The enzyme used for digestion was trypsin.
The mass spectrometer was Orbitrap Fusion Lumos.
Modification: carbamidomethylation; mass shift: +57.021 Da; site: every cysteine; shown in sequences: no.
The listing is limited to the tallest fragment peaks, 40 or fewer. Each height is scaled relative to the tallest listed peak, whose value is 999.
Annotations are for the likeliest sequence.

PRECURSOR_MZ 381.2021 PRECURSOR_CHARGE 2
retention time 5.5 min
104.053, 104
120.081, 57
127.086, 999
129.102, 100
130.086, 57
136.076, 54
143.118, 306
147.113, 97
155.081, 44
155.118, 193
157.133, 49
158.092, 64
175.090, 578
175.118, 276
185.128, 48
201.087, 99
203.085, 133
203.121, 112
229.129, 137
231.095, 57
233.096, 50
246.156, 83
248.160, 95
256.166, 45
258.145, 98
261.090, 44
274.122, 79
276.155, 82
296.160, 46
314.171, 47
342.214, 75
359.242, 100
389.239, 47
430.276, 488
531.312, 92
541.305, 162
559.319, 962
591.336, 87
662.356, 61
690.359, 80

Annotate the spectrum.
y1 +R	175.118
y2 +A	246.156
y3 +L	359.242
y4 +A	430.276
y5 +E	559.319
y6 +M	690.359
b2 +AM	203.085
y1-NH3	158.092
y2-NH3	229.129
y3-NH3	342.214
y5-H2O	541.305
a2	175.090
int. AL-CO	157.133
int. AL	185.128
int. EA	201.087
int. ME-CO	233.096
int. ALA	256.166
int. ME	261.090
int. EAL-H2O	296.160
int. EAL	314.171
Imm-M	104.053

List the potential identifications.
  AMEALAR	high, 99%

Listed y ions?
y1, y2, y3, y4, y5 and y6.

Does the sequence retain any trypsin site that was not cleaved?
No site was missed.